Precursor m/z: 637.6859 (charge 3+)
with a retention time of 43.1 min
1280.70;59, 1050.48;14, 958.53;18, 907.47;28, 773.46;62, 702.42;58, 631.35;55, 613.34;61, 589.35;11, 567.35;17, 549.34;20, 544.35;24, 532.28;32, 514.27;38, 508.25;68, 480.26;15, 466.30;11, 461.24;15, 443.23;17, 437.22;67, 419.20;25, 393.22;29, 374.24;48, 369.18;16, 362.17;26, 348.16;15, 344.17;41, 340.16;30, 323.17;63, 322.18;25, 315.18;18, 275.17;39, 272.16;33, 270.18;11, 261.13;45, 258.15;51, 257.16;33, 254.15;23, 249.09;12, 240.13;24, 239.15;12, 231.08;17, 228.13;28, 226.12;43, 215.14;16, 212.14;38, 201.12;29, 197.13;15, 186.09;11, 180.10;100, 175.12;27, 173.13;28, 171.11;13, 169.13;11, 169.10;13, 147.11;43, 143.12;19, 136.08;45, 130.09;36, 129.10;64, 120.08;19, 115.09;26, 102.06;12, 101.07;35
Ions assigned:
147.11 → y1
275.17 → y2
374.24 → y3
544.35 → y5
702.42 → y7
773.46 → y8
958.53 → y10
1280.70 → y13
261.13 → b2
362.17 → b3
461.24 → b4
532.28 → b5
631.35 → b6
129.10 → y1-H2O
130.09 → y1-NH3
257.16 → y2-H2O
258.15 → y2-NH3
197.13 → b2-CH4SO
344.17 → b3-H2O
443.23 → b4-H2O
514.27 → b5-H2O
567.35 → b6-CH4SO
613.34 → b6-H2O
254.15 → internal TVA-H2O
270.18 → internal VAV
272.16 → internal TVA
323.17 → internal PPQ
340.16 → internal PQN
348.16 → internal M(ox)TV
419.20 → internal M(ox)TVA
437.22 → internal PPQN
508.25 → internal PPQNA
101.07 → immonium Q
Best match: LM(ox)TVAVPPQNAAGTGIVQK (99%)
Calculated monoisotopic mass: 1910.0295 Da | Precursor error: +3.3 ppm | Matched intensity: 64% | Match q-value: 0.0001 | From protein: Flagellar filament outer layer protein FlaA (HMPREF9195_00015, A0AA87NS52) | Residues: 172-190

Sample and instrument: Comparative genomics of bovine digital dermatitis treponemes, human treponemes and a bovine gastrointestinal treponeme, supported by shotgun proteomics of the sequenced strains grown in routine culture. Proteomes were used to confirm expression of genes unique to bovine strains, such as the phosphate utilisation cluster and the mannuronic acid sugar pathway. Proteins were subjected to digestion with trypsin. Acquisition instrument: Q Exactive.